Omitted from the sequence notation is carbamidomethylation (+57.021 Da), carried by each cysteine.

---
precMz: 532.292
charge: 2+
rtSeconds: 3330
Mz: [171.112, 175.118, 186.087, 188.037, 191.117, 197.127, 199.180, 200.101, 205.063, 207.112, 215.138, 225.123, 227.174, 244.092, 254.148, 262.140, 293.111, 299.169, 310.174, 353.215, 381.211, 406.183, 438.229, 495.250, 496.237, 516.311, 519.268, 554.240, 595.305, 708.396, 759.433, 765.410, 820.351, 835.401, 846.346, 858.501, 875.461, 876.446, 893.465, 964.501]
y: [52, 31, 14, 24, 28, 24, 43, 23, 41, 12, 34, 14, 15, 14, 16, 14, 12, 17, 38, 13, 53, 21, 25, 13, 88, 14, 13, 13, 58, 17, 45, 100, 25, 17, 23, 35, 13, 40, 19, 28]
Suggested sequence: VAQGIVDAYK (confidence 99%)
Mods: none
Chemical formula: C48H78N12O15
Monoisotopic mass: 1062.5710 Da
Intensity explained: 50%
Bond coverage: 7 of 9
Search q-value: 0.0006
Order not shown by the fragments: G4-I5, Y9-K10
Matched peaks:
310.174 y2
381.211 y3
496.237 y4
595.305 y5
765.410 y7
893.465 y8
964.501 y9
171.112 b2
299.169 b3
875.461 y8-H2O
876.446 y8-NH3
438.229 y8-H2O++
186.087 int. QG
200.101 int. AQ

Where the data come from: Protease used: trypsin. MS/MS acquired on Q Exactive.